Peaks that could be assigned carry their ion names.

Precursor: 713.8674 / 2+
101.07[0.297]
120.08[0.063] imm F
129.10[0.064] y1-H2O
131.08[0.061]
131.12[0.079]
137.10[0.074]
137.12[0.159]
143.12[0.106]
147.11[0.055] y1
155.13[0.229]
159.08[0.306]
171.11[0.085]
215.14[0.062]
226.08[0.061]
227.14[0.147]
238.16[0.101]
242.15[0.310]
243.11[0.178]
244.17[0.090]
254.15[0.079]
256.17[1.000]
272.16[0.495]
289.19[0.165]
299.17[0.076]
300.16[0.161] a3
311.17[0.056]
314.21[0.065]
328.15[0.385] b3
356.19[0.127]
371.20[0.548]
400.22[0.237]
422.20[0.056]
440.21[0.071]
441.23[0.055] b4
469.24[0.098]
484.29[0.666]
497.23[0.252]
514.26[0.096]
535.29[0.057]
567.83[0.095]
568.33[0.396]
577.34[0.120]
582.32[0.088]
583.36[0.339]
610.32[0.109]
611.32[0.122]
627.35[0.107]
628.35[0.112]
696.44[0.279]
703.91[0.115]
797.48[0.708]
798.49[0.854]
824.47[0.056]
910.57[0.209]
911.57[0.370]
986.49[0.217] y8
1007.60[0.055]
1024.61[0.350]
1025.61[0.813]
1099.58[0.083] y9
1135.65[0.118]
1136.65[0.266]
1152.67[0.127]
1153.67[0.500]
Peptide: (+42.01)-GDLLSNSEFFKK (fairly high, 90%)
Modifications: acetylation on the N-terminus | Formula: C65H99N15O21 | Calculated mass: 1425.7140 Da | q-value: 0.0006 | Order not fixed by the main ion series: G1-L3, S5-K11

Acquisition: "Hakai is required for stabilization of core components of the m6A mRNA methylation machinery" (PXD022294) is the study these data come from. The origin of the sample is Drosophila melanogaster. Recorded for this sample: strain: S2R+; material: cells; silac mix: Hakai knockdown (heavy) vs lacZ control knockdown (light), forward. The protein sample was treated with trypsin for digestion. The peptide ions were fragmented by HCD; the mass spectrometer was Q Exactive Plus.